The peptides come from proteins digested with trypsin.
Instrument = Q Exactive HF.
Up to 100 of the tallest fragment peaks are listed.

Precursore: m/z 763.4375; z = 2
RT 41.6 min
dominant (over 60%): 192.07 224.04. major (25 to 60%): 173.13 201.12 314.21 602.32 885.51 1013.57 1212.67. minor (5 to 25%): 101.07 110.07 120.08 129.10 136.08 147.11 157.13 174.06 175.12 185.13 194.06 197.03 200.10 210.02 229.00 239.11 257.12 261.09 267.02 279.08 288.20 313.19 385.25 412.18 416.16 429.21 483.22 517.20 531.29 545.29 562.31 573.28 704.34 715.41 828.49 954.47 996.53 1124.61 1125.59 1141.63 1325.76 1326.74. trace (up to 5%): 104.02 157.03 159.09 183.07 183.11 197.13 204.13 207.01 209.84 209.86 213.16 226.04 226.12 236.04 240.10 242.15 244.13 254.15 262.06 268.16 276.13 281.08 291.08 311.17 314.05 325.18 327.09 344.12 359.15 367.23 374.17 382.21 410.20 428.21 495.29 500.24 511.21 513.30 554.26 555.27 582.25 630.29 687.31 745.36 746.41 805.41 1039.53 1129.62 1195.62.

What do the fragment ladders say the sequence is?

The precursor has m/z 763.4375 and charge 2+, which gives a neutral mass of 1524.860 Da.

y ladder, read from the C-terminal end, beginning with water plus a proton (19.018):
y1 175.12: +156.10 = R
y2 288.20: +113.08 = L/I
y4 531.29: +243.09 = maybe D + Q, or E + N, or G + W; order not shown
y5 602.32: +71.03 = A
y6 715.41: +113.09 = L/I
y7 828.49: +113.08 = L/I
y8 885.51: +57.02 = G
y9 1013.57: +128.06 = Q
y10 1141.63: +128.06 = Q
y11 1212.67: +71.04 = A
y12 1325.76: +113.09 = L/I
MH+ exceeds the last y ion by 200.11, corresponding to maybe L/I + S, or T + V; order not shown

Reading from the N-terminal end, the b series starts at a proton (1.007):
b2 201.12: +200.11 = maybe L/I + S, or T + V; order not shown
b3 314.21: +113.09 = L/I
b4 385.25: +71.04 = A
b5 513.30: +128.05 = Q

Result: (200.11 Da)LAQQGLLA(243.09 Da)LR, incomplete where a mass is shown. L is written for L/I.

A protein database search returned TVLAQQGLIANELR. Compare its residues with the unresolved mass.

200.11: TV, 200.116 by calculation
243.09: NE, 243.086 by calculation
Whole peptide: calculated 1524.862 Da, measured 1524.860.

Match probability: 99%
Marked peaks: 175.12 is y1 +R; 288.20 is y2 +L; 531.29 is y4 +NE; 602.32 is y5 +A; 715.41 is y6 +I; 828.49 is y7 +L; 885.51 is y8 +G; 1013.57 is y9 +Q; 1141.63 is y10 +Q; 1212.67 is y11 +A; 1325.76 is y12 +L; 201.12 is b2 +TV; 314.21 is b3 +L; 385.25 is b4 +A; 513.30 is b5 +Q; 1124.61 is y10-NH3; 562.31 is y10-H2O++; 183.11 is b2-H2O; 367.23 is b4-H2O; 495.29 is b5-H2O; 173.13 is a2; 157.13 is int. LA-CO; 185.13 is int. LA; 200.10 is int. AQ; 213.16 is int. VL; 257.12 is int. QQ; 313.19 is int. LAQ; 428.21 is int. IANE; 101.07 is imm Q
Likely also present: KDDTIPNIITHEM, 2+, precursor 763.88. Ions: 244.13 is b2; 359.15 is b3; 416.16 is y3; 517.20 is y4; 573.28 is b5; 630.29 is y5; 954.47 is y8